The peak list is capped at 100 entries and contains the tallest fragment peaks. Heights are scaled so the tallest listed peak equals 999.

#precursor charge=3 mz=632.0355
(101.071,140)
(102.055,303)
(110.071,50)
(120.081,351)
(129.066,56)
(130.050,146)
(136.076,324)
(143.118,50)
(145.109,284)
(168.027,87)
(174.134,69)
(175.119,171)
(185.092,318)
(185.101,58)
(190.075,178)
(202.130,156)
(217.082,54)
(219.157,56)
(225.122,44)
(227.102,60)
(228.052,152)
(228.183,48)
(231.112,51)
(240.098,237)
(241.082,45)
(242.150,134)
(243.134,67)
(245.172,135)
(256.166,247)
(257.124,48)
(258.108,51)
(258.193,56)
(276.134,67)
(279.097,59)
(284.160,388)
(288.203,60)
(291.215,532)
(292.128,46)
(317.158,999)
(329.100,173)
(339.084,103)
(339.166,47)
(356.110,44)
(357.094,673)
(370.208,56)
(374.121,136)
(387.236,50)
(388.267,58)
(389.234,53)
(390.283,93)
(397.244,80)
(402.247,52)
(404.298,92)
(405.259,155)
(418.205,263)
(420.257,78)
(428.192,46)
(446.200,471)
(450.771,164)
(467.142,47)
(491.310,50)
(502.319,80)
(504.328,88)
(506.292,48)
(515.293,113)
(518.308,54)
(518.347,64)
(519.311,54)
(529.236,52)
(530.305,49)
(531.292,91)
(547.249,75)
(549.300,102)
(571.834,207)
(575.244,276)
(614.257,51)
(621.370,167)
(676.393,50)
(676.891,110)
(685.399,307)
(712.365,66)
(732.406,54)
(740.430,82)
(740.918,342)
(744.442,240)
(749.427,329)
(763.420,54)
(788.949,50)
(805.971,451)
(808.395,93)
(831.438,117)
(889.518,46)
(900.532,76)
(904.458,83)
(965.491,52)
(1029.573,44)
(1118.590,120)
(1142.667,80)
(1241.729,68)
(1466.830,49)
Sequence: (ac)-AAVLQQVLERPELNK(itraq4) - near certain, 99%
PTMs: acetylation on the N-terminus and an iTRAQ 4-plex tag on K15; Precursor mass error: +2.2 ppm; Cleavages seen: 12 of 14; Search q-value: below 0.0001; From protein: Nucleoprotein TPR (Tpr, F6ZDS4); Species: Mus musculus; Observed mass: 1893.085 Da
Ion assignments: y1 (291.22); y12²⁺ (805.97); b3 (284.16); y11-NH3²⁺ (740.92); y11²⁺ (749.43); b2 (185.09); y10²⁺ (685.40); immonium E (102.06); tag ion (145.11); a3 (256.17); y5 (744.44); y8²⁺ (571.83); y9²⁺ (621.37); y6²⁺ (450.77); y2 (405.26); immonium Q (101.07); y7²⁺ (515.29); y10-NH3²⁺ (676.89); y11-H2O²⁺ (740.43); b4 (397.24); y8 (1142.67); y6 (900.53); y9 (1241.73); y3 (518.35); LQQ internal (370.21); y10-H2O²⁺ (676.39); y7-H2O²⁺ (506.29); y7 (1029.57)

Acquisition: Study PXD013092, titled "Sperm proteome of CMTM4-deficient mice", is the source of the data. Species of origin: Mus musculus. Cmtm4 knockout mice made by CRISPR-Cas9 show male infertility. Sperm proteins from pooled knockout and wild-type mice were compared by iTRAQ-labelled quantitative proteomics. Sample conditions: material: sperm; itraq mix: Cmtm4 knockout and wild type. Protease for the digest: trypsin. The peptides were measured on Q Exactive.